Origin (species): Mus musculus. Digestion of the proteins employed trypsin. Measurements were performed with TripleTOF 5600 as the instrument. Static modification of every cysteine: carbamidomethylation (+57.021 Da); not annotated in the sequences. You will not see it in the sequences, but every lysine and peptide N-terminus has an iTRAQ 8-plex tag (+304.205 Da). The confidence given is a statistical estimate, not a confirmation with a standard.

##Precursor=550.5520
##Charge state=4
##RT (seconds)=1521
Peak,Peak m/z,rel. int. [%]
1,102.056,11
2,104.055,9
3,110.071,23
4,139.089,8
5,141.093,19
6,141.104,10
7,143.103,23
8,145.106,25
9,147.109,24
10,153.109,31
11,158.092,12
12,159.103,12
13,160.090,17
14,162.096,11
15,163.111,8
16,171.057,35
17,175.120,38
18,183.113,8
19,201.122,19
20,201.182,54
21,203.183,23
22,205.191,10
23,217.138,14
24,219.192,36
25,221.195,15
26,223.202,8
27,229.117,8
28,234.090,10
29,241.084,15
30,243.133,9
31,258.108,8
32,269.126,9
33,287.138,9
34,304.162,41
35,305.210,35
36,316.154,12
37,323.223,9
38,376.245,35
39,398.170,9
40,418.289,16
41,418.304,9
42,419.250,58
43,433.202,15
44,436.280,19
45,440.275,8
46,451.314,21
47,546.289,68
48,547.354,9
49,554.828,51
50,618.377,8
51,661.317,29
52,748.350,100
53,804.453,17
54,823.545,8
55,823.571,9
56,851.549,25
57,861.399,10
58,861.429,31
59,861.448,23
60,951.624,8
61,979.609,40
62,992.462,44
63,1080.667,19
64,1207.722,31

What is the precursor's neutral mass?
The calculation (m/z − 1.00728) × 4 returns 2198.179 Da.

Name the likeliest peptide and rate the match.
- NKQEVMISDLEER - 0.99

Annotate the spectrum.
mz,ion
102.056,immonium E
104.055,immonium M
158.092,y1-17
175.120,y1
183.113,IS-18 internal
201.122,IS internal
229.117,EV internal
243.133,LE internal
258.108,QE internal
287.138,y2-17
304.162,y2
305.210,intact tag
419.250,b1
433.202,y3
546.289,y4
554.828,b4(2+)
661.317,y5
748.350,y6
823.571,a2
851.549,b2
861.429,y7
951.624,a3
979.609,b3
992.462,y8
1207.722,b5

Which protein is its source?
Myosin-10 (Myh10, Q61879), residues 1030 to 1042.

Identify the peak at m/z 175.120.
Peak m/z 175.120 -> y1: the last residue (R), charge 1+.

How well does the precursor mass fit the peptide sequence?
The calculated value is m/z 550.5529, and the resulting error is -1.7 ppm.

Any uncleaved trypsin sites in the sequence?
1; cleavage was missed after K2.